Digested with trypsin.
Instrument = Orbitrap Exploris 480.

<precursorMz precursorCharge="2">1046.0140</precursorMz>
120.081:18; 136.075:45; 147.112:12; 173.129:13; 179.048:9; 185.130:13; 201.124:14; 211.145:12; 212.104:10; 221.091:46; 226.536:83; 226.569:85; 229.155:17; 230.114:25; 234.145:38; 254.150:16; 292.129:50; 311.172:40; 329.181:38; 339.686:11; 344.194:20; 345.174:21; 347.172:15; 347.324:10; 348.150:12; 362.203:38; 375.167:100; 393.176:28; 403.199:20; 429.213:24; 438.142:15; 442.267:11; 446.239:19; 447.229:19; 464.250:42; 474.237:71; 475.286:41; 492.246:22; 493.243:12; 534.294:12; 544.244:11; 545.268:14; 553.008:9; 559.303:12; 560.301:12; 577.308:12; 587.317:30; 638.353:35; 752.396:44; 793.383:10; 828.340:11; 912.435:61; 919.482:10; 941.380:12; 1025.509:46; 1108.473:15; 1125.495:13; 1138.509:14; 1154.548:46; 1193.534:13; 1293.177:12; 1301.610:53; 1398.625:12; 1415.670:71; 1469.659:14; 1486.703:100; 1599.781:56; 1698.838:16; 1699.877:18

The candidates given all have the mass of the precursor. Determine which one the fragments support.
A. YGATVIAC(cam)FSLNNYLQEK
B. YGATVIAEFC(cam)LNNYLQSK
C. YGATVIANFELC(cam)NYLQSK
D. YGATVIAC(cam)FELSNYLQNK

C

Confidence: 0.99
Assigned peaks: 147.112 y1+; 234.145 y2+; 362.203 y3+; 475.286 y4+; 638.353 y5+; 752.396 y6+; 912.435 y7+; 1025.509 y8+; 1154.548 y9+; 1301.610 y10+; 1415.670 y11+; 1486.703 y12+; 1599.781 y13+; 1698.838 y14+; 221.091 b2+; 292.129 b3+; 393.176 b4+; 492.246 b5+; 344.194 y3-H2O+; 345.174 y3-NH3+; 1398.625 y11-NH3+; 1469.659 y12-NH3+; 375.167 b4-H2O+; 474.237 b5-H2O+; 587.317 b6-H2O+; 919.482 b9-H2O+; 464.250 a5+; 173.129 internal TV-CO; 185.130 internal IA; 201.124 internal TV; 212.104 internal GAT-H2O; 230.114 internal GAT; 311.172 internal LQS-H2O; 329.181 internal LQS; 438.142 internal C(cam)NY; 446.239 internal IANF; 120.081 Imm-F; 136.075 Imm-Y